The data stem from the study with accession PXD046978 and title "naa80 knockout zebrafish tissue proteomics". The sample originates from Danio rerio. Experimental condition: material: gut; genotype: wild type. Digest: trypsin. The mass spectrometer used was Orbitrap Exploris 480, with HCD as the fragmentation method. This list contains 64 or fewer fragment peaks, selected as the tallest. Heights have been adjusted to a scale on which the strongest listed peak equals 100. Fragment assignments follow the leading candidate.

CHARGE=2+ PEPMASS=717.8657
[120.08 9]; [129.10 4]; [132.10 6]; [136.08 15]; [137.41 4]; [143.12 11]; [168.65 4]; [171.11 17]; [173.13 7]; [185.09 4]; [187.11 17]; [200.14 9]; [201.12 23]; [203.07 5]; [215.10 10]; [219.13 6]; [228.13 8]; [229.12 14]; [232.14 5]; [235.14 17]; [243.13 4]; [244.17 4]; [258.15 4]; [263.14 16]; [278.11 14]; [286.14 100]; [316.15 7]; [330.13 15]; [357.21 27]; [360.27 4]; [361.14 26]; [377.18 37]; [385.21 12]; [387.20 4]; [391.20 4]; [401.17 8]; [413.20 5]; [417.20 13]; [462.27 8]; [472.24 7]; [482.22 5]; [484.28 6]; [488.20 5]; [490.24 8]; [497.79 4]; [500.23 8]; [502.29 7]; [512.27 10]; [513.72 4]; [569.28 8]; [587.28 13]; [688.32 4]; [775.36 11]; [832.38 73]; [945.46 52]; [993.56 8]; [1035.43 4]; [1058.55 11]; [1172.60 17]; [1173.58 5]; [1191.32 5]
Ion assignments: immonium Y (136.08), IGG internal (228.13), y(2) (232.14), a(2) (235.14), b(2) (263.14), GLD internal (286.14), b(3) (377.18), YNI internal (391.20), y(7) (775.36), y(8) (832.38), y(9) (945.46), y(10) (1058.55), y(11) (1172.60)
Call: VYNIIGGLDEEGR (99%)
Theoretical neutral mass: 1433.7151 Da
Precursor mass error: +1.2 ppm
Explained intensity: 47%
Protein: Proteasome subunit beta type-1 (psmb1, Q6DRF3)